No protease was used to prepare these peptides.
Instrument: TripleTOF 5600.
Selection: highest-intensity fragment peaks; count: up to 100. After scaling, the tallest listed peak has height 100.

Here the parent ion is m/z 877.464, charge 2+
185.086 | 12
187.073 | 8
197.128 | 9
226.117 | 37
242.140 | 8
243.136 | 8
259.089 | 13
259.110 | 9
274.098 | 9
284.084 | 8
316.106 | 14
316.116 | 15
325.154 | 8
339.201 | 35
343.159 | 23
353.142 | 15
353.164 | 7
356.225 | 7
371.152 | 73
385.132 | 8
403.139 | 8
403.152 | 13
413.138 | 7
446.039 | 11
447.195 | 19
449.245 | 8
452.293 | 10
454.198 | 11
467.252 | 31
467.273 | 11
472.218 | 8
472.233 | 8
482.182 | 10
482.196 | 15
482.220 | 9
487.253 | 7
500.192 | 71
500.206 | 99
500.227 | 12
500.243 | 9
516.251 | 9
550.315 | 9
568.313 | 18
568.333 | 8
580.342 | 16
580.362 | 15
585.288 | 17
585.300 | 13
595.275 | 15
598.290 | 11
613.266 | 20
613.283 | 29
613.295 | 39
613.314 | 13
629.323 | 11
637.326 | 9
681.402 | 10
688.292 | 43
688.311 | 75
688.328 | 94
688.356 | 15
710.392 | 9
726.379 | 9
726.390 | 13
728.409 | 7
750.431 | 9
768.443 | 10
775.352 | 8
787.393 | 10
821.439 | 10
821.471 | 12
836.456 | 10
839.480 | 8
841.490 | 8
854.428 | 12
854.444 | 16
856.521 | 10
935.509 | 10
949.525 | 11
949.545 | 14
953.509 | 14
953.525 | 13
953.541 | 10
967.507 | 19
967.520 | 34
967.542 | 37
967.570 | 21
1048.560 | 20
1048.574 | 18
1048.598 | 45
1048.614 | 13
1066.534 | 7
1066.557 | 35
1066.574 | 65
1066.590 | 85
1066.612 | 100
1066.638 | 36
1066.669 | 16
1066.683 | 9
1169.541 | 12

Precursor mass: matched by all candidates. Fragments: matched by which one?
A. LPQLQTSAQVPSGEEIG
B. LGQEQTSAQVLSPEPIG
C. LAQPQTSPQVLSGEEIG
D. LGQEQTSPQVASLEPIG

Best fit: A
Matched b and y ion counts: 11 for A, 0 for B, 2 for C and 0 for D.

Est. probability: 99%
Marked peaks: b3 at 339.201; y4 at 447.195; b4 at 452.293; b5 at 580.342; b6 at 681.402; y7 at 688.311; b7-H2O at 750.431; b7 at 768.443; y8 at 787.393; b8-H2O at 821.439; b8 at 839.480; b9-H2O at 949.525; b9 at 967.520; b10-H2O at 1048.574; b10 at 1066.590